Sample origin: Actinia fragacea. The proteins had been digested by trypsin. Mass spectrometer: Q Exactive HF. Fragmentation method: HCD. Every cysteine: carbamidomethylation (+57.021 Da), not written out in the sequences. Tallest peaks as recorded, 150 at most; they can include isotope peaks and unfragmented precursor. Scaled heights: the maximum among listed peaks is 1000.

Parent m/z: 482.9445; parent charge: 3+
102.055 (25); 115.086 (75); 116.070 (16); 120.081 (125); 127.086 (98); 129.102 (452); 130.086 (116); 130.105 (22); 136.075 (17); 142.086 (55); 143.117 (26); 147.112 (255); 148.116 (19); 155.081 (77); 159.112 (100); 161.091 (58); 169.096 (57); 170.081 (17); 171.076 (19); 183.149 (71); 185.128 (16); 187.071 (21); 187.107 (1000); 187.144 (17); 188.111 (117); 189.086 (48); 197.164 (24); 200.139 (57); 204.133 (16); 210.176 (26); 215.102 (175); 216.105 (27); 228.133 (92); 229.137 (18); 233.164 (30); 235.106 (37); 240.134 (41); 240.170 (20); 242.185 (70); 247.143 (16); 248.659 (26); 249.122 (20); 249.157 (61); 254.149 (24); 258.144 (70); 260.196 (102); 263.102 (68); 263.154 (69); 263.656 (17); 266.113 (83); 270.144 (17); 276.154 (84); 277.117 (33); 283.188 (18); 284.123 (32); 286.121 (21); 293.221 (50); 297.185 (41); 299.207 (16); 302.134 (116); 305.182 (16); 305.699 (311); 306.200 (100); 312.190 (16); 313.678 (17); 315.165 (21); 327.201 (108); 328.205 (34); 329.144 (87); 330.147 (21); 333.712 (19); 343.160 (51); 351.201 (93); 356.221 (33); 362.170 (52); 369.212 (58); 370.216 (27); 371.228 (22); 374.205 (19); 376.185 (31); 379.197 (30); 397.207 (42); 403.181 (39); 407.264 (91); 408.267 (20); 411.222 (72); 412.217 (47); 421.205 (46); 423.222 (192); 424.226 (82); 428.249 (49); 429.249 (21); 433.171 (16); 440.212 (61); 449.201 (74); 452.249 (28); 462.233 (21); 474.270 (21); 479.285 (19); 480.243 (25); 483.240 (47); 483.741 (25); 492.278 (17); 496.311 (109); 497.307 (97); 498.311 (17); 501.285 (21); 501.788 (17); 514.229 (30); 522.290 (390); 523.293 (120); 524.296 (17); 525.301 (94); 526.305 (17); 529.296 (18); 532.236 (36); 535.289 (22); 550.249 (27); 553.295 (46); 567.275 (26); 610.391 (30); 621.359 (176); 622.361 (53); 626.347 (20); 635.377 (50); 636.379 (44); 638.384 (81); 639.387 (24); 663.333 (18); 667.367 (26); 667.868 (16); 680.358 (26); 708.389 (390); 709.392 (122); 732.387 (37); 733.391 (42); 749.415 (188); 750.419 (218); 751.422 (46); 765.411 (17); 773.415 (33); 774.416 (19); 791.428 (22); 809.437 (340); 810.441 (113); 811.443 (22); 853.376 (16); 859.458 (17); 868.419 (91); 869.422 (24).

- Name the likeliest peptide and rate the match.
  #1 LKEGPITSVDFIK (prob. 0.99)

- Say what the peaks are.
  y1 = 147.11; y2 = 260.20; y3 = 407.26; y3^2+ = 204.13; y4 = 522.29; y5 = 621.36; y6 = 708.39; y7 = 809.44; y12^2+ = 667.37; b2 = 242.19; b3 = 371.23; b4 = 428.25; b5 = 525.30; b5^2+ = 263.15; b6 = 638.38; y1-H2O = 129.10; y1-NH3 = 130.09; y7-H2O = 791.43; y9-H2O^2+ = 501.29; b4-NH3 = 411.22; b5-H2O^2+ = 254.15; a5 = 497.31; a6 = 610.39; internal EGP-H2O = 266.11; internal EGP = 284.12; internal SVD = 302.13; internal PIT = 312.19; internal KEG = 315.17; internal VDF = 362.17; internal GPIT = 369.21; internal DFI = 376.19; internal EGPI = 397.21; internal TSVD = 403.18; internal KEGP = 412.22; internal SVDF = 449.20; imm. E = 102.06; imm. F = 120.08; y1-H2O isotope = 130.11; y1 isotope = 148.12; b5^2+ isotope = 263.66; internal GPIT isotope = 370.22; y3 isotope = 408.27; b4 isotope = 429.25; a5 isotope = 498.31; y9-H2O^2+ isotope = 501.79; y4 isotope = 523.29; y4 2nd isotope = 524.30; b5 isotope = 526.31; y5 isotope = 622.36; b6 isotope = 639.39; y12^2+ isotope = 667.87; y6 isotope = 709.39; y7 isotope = 810.44; y7 2nd isotope = 811.44

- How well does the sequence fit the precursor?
  The error is -0.9 ppm relative to the theoretical m/z of 482.9449.

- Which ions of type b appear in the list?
  b2, b3, b4, b5 and b6.